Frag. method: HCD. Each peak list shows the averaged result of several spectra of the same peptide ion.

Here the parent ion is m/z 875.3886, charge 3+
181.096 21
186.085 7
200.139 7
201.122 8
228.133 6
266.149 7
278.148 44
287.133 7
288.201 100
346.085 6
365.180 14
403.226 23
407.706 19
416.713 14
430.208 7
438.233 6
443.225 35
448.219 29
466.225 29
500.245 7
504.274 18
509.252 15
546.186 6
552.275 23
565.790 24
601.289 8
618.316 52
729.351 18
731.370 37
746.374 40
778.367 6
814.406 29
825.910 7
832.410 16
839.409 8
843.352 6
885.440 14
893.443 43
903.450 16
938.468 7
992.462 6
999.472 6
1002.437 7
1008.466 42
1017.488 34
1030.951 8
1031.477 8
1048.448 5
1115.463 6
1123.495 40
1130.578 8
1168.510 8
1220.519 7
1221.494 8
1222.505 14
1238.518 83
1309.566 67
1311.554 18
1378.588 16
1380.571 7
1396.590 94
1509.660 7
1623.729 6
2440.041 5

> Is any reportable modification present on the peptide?
Yes, modified as follows: phosphorylation on T1.

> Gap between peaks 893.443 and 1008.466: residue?
The interval measures 115.023 and matches aspartate (D), residue mass 115.027.

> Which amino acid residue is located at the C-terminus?
It is arginine (R).

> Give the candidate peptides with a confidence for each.
T[+79.9663]PPSTPPATANLSADDDFQNTDLR
Confidence in the match: strong

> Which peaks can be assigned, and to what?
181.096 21 b2-H3PO4+
186.085 7 int AN
200.139 7 int NL-CO
201.122 8 int LS
228.133 6 int NL
266.149 7 int PPA
278.148 44 b3-H3PO4+
287.133 7 int TAN
288.201 100 y2+
346.085 6 int DDD
365.180 14 b4-H3PO4+
403.226 23 y3+
407.706 19 n/a
416.713 14 n/a
430.208 7 n/a
438.233 6 int PPATA
443.225 35 n/a
448.219 29 n/a
466.225 29 b5-H3PO4+
500.245 7 n/a
504.274 18 y4+
509.252 15 n/a
546.186 6 b5-H2O+
552.275 23 int PPATAN
565.790 24 n/a
601.289 8 y5-NH3+
618.316 52 y5+
729.351 18 y6-NH3+
731.370 37 b8-H3PO4+
746.374 40 y6+
778.367 6 n/a
814.406 29 n/a
825.910 7 n/a
832.410 16 b9-H3PO4+
839.409 8 n/a
843.352 6 n/a
885.440 14 n/a
893.443 43 y7+
903.450 16 b10-H3PO4+
938.468 7 n/a
992.462 6 n/a
999.472 6 n/a
1002.437 7 n/a
1008.466 42 y8+
1017.488 34 b11-H3PO4+
1030.951 8 n/a
1031.477 8 n/a
1048.448 5 n/a
1115.463 6 b11+
1123.495 40 y9+
1130.578 8 b12-H3PO4+
1168.510 8 n/a
1220.519 7 y10-H2O+
1221.494 8 y10-NH3+
1222.505 14 n/a
1238.518 83 y10+
1309.566 67 y11+
1311.554 18 n/a
1378.588 16 y12-H2O+
1380.571 7 n/a
1396.590 94 y12+
1509.660 7 y13+
1623.729 6 y14+
2440.041 5 n/a

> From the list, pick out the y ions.
y2, y3, y4, y5, y6, y7, y8, y9, y10, y11, y12, y13 and y14.

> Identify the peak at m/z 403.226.
You are looking at y3+ at m/z 403.226, which corresponds to the last 3 residues (DLR), charge 1+.

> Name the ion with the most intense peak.
Identity of m/z 288.201: y2+ - the last 2 residues (LR), charge 1+.